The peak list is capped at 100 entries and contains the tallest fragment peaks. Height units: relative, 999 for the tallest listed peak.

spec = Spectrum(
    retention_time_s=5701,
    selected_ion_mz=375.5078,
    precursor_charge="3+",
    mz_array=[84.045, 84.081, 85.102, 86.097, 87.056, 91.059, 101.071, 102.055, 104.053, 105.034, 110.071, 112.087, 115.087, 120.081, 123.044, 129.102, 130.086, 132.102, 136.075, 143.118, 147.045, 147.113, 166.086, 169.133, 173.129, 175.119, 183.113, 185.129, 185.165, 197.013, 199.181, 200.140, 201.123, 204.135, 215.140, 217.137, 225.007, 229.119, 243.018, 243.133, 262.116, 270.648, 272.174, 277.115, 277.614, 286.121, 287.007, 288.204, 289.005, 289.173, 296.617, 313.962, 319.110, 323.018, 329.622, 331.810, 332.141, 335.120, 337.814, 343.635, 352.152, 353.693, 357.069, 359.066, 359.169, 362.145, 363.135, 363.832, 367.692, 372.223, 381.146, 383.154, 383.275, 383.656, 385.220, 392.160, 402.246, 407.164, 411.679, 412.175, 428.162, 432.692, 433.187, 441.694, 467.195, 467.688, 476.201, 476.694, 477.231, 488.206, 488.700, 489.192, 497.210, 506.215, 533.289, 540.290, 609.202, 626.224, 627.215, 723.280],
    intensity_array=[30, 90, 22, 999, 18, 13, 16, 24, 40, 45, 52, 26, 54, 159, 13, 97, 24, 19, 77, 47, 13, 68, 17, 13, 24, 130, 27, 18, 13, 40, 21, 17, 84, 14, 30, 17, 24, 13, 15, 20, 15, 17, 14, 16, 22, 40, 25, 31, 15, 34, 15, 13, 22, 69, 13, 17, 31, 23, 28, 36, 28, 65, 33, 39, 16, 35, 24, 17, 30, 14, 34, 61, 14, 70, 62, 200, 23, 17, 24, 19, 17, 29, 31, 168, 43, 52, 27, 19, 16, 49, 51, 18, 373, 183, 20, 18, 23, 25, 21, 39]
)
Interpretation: LEVPDMNIR plus a calcium ion in place of two protons (+37.947 Da), site not determined (0.90)
Source protein: Neuroblast differentiation-associated protein AHNAK (AHNAK, Q09666)
Position in protein: 2482-2490
Assignments:
m/z 175.12: y1+
m/z 288.20: y2+
m/z 402.25: y3+
m/z 533.29: y4+
m/z 343.64: y5++
m/z 392.16: y6++
m/z 441.69: y7++
m/z 506.22: y8++
m/z 337.81: y8+++
m/z 243.13: b2+
m/z 385.22: y3-NH3+
m/z 335.12: y5-NH3++
m/z 383.15: y6-H2O++
m/z 432.69: y7-H2O++
m/z 433.19: y7-NH3++
m/z 497.21: y8-H2O++
m/z 215.14: a2+
m/z 201.12: internal-EV-CO
m/z 229.12: internal-EV
m/z 609.20: internal-PD(+37.95)MNI
m/z 84.05: E-H2O immonium
m/z 86.10: L/I immonium
m/z 87.06: N immonium
m/z 102.06: E immonium
m/z 104.05: M immonium
m/z 112.09: R-NH3 immonium

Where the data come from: Species listed for the study: Homo sapiens and Mus musculus. The protein sample was treated with trypsin for digestion. The instrument was Q Exactive.